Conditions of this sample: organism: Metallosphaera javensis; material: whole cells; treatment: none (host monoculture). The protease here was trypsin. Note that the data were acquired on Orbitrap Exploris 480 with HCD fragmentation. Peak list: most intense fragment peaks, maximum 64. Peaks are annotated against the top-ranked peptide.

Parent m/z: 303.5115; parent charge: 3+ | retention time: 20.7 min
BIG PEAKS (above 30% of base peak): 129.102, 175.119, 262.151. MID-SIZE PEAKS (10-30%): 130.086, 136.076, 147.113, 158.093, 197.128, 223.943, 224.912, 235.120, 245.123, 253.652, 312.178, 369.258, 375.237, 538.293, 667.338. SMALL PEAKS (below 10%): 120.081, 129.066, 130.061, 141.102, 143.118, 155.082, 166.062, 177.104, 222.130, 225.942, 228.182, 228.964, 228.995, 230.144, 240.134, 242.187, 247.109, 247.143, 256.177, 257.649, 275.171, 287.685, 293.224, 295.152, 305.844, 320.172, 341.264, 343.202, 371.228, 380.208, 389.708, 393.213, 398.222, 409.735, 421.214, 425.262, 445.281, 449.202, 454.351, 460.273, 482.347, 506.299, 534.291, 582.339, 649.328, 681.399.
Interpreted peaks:
m/z 175.119: y1
m/z 262.151: y2
m/z 375.237: y3
m/z 538.293: y4
m/z 667.338: y5
m/z 398.222: y6(2+)
m/z 242.187: b2
m/z 371.228: b3
m/z 534.291: b4
m/z 158.093: y1-17
m/z 245.123: y2-17
m/z 649.328: y5-18
m/z 389.708: y6-17(2+)
m/z 506.299: a4
m/z 136.076: immonium Y
Hits:
- LKEYISR | very strong, 99%
Chemical formula: C41H69N11O12
Calculated mass: 907.5127 Da
Precursor mass error: -0.1 ppm
Intensity explained: 42%
Neutral mass: 907.513 Da